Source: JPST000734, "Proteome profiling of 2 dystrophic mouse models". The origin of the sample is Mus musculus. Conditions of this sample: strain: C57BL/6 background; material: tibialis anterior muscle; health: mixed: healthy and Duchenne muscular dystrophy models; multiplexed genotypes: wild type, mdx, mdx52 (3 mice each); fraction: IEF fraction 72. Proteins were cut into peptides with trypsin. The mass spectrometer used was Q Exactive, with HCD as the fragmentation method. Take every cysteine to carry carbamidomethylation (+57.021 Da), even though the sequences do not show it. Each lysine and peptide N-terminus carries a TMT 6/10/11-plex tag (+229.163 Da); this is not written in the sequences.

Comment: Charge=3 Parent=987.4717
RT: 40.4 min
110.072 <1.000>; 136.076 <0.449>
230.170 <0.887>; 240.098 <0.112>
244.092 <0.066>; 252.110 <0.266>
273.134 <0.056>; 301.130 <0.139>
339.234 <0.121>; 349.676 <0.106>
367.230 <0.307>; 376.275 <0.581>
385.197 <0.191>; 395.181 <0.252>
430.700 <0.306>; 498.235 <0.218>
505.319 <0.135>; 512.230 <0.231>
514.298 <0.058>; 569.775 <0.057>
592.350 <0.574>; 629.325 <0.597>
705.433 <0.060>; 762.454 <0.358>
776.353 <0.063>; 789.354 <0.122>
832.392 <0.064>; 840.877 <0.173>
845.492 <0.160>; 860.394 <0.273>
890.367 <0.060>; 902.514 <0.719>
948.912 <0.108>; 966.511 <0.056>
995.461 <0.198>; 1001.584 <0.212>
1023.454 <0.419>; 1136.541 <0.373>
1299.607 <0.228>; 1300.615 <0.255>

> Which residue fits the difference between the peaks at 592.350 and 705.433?
Gap of 113.083 observed, consistent with residue mass 113.084 for leucine or isoleucine (L/I).

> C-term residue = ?
Lysine (K).

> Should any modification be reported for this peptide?
Yes. Present: oxidation on M16.

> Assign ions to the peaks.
{"y(1)": 376.275, "y(2)": 505.319, "y(3)": 592.350, "y(4)": 705.433, "y(5)": 762.454, "y(7)": 966.511, "b(1)": 367.230, "b(2)": 514.298, "b(3)": 629.325, "b(4)": 789.354, "b(4)(2+)": 395.181, "b(5)": 860.394, "b(5)(2+)": 430.700, "b(6)": 1023.454, "b(6)(2+)": 512.230, "b(7)": 1136.541, "b(8)": 1299.607, "y(6)-64": 845.492, "y(7)-64": 902.514, "y(8)-64": 1001.584, "a(1)": 339.234, "a(5)": 832.392, "a(6)": 995.461, "int NE": 244.092, "int HN": 252.110, "int YH-28": 273.134, "int YH": 301.130, "imm H": 110.072, "imm Y": 136.076, "cleaved tag": 230.170, "b(8)+i": 1300.615}

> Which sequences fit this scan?
HFDCAYLYHNESEVGM(+15.99)GISEK - secure, 99%

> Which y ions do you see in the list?
y1, y2, y3, y4, y5 and y7.

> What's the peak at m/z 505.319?
That's y(2) at m/z 505.319, in other words the last 2 residues (EK), charge 1+.

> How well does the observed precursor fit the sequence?
With a calculated m/z of 987.4702, the error comes to +1.6 ppm.